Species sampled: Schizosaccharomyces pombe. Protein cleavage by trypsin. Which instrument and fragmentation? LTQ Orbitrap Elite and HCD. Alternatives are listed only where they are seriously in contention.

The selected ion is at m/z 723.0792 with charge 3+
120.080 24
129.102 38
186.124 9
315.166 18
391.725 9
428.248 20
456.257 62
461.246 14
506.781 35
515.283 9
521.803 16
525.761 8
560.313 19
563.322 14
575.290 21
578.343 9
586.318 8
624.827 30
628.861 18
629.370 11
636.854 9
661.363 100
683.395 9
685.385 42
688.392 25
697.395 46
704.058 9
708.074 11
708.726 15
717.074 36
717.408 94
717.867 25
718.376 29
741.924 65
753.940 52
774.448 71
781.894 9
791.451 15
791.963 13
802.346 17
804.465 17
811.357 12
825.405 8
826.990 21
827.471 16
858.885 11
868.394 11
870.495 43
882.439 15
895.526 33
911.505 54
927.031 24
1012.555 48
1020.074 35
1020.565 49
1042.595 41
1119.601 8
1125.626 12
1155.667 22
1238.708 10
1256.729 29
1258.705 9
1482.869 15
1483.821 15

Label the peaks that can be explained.
mz,ion
461.246,y4
560.313,y5
661.363,y6
774.448,y7
911.505,y8
456.257,y8^2
1012.555,y9
506.781,y9^2
1125.626,y10
563.322,y10^2
636.854,y11^2
741.924,y13^2
791.451,y14^2
826.990,y15^2
870.495,y16^2
927.031,y17^2
1020.074,y19^2
186.124,b2
315.166,b3
428.248,b4
515.283,b5
586.318,b6
685.385,b7
391.725,b8^2
895.526,b9
1042.595,b10
521.803,b10^2
1155.667,b11
578.343,b11^2
1256.729,b12
628.861,b12^2
697.395,b13^2
753.940,b14^2
804.465,b15^2
1238.708,b12-H2O
688.392,b13-H2O^2
717.074,precursor-H2O^3
717.408,precursor-NH3^3
120.080,immonium F

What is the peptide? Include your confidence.
KGELSAVPLFITHITVQASR (99%)

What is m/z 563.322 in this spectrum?
The peak at m/z 563.322 belongs to y10^2, i.e. the last 10 residues (ITHITVQASR), charge 2+.